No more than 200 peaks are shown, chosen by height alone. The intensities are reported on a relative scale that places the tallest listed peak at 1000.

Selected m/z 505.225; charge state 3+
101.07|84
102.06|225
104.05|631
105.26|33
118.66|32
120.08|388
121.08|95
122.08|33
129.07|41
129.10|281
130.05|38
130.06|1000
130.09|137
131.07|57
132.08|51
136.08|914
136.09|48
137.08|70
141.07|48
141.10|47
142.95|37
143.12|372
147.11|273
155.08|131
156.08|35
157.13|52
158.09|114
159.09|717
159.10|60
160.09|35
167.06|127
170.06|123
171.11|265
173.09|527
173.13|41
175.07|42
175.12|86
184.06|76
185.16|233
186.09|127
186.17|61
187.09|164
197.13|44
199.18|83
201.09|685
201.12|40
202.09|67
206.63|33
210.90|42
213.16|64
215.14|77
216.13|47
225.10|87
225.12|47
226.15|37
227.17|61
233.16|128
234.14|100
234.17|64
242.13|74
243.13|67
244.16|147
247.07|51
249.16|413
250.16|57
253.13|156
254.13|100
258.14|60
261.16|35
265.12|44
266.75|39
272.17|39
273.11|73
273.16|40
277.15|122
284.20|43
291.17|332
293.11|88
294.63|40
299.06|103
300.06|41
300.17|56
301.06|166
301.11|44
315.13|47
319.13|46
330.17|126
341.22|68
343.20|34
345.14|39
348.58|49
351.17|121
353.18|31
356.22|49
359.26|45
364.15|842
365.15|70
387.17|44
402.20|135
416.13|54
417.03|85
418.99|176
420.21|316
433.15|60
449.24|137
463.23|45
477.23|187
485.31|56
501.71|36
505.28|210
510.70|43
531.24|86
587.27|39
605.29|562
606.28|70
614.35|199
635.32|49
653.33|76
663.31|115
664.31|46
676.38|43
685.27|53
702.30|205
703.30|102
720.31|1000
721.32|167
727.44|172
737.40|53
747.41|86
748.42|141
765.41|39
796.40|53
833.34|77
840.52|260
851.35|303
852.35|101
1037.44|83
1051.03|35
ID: AEYIWMDGQEGSK (99%)
Mods: none | Calculated monoisotopic mass: 1512.6555 Da | Matched intensity: 56% | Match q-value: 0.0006 | Precursor neutral mass: 1512.653 Da
Fragment ions:
101.07: Q immonium
102.06: E immonium
104.05: M immonium
129.10: y1-H2O
130.09: y1-NH3
136.08: Y immonium
137.08: Y immonium M+1
147.11: y1
158.09: int(GQ-CO)
159.09: W immonium
160.09: W immonium M+1
173.09: a2
186.09: int(GQ)
201.09: b2
202.09: b2 M+1
216.13: y2-H2O
234.14: y2
247.07: int(MD)
249.16: int(YI-CO)
250.16: int(YI-CO) M+1
265.12: int(EY-CO)
272.17: int(IW-CO)
273.16: y3-H2O
277.15: int(YI)
291.17: y3
293.11: int(EY)
294.63: y6-NH3^2
300.17: int(IW)
301.11: int(DGQ)
315.13: int(GQE)
364.15: b3
365.15: b3 M+1
402.20: y4-H2O
420.21: y4
449.24: a4
463.23: int(YIW)
477.23: b4
510.70: y9-NH3^2
531.24: y5-NH3
587.27: y6-H2O
605.29: y6
663.31: b5
664.31: b5 M+1
702.30: y7-H2O
720.31: y7
721.32: y7 M+1
833.34: y8-H2O
851.35: y8
852.35: y8 M+1
1037.44: y9
Further peaks fit a co-eluting peptide: AVLLELQPK, charge 2, m/z 505.82; its peaks: b2 171.11, y2 244.16, b3 284.20, y4 485.31, y5 614.35, y6 727.44, y7 840.52

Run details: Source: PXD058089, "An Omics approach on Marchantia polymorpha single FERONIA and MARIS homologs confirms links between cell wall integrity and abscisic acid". The biological material was derived from Marchantia polymorpha. Sample details: run type: fraction series; material: thallus with rhizoids; pooled conditions: Tak-1, Tak-2, Mpfer-1, Mpmri-1; extract: strong cation exchange fractionation; fraction: SCX fraction 5. The sample was digested using trypsin. Fragmentation: HCD; instrument: Q Exactive Plus.